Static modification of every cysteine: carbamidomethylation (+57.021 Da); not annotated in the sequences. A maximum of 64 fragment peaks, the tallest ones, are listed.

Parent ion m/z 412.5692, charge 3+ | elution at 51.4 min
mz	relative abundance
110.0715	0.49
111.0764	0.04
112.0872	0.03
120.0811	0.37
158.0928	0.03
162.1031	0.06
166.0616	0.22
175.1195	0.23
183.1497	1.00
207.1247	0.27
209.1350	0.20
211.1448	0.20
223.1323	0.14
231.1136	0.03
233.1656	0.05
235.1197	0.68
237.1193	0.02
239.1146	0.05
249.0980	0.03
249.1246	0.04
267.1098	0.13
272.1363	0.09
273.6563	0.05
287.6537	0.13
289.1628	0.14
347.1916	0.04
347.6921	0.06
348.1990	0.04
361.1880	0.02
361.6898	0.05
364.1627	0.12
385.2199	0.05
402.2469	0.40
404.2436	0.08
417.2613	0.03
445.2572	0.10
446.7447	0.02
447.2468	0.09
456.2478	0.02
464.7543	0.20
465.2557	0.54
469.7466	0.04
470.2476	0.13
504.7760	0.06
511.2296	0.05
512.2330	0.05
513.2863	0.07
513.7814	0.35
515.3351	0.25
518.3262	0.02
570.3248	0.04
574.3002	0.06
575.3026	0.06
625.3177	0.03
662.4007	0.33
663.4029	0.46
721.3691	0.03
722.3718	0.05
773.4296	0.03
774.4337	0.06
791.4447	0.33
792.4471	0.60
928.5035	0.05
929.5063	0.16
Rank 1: PLPHEFILNR (confident)
Elemental formula: C58H90N16O14
Monoisotopic mass: 1234.6822 Da
Error: +2.9 ppm
Intensity explained: 62%
Bond coverage: 8 of 9
Order not fixed by the main ion series: P1-L2
Interpreted peaks: 183.1497 -> a2, 235.1197 -> internal PH, 110.0715 -> imm. H, 402.2469 -> y3, 120.0811 -> imm. F, 791.4447 -> y6, 662.4007 -> y5, 207.1247 -> internal PH-CO, 515.3351 -> y4, 175.1195 -> y1, 211.1448 -> b2, 464.7543 -> y7^2+, 289.1628 -> y2, 223.1323 -> b4^2+, 287.6537 -> b5^2+, 267.1098 -> internal HE, 364.1627 -> internal PHE, 445.2572 -> b4, 272.1363 -> y2-NH3, 513.2863 -> y8^2+, 574.3002 -> b5, 928.5035 -> y7, 385.2199 -> y3-NH3, 511.2296 -> internal PHEF, 239.1146 -> internal HE-CO, 111.0764 -> imm. H isotope, 158.0928 -> y1-NH3, 417.2613 -> a4, 721.3691 -> b6, 249.0980 -> internal HE-H2O, 773.4296 -> y6-H2O, 112.0872 -> imm. R-NH3, 361.1880 -> b6^2+

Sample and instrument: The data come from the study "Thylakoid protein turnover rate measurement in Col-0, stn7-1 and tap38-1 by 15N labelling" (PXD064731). Sample origin: Arabidopsis thaliana. Recorded for this sample: strain: Col-0; genotype: wild type; treatment: 15N metabolic labelling. The peptides result from digestion with trypsin. Fragmentation by HCD; spectra measured on Orbitrap Exploris 240.